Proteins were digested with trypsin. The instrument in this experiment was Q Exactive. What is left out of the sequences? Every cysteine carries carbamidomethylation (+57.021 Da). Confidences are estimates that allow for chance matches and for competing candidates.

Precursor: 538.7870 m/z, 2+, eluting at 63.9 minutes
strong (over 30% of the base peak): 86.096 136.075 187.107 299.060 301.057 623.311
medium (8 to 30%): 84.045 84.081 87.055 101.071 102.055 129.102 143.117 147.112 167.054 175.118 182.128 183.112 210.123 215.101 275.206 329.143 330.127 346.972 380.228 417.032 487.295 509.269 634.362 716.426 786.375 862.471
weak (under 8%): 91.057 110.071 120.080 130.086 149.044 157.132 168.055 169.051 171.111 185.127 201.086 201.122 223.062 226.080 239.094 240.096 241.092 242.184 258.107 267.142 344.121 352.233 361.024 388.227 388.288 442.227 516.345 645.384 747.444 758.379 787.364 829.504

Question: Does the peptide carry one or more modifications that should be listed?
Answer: Negative.

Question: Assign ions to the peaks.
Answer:
86.096  imm L/I
120.080  imm F
175.118  y1
187.107  a2
215.101  b2
330.127  b3
388.227  y4
487.295  y5
634.362  y6
747.444  y7
862.471  y8

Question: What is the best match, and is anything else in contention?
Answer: DVDLFVAAAR
Confidence: almost certain

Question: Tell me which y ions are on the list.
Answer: y1, y4, y5, y6, y7 and y8.

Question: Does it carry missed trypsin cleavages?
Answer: Zero.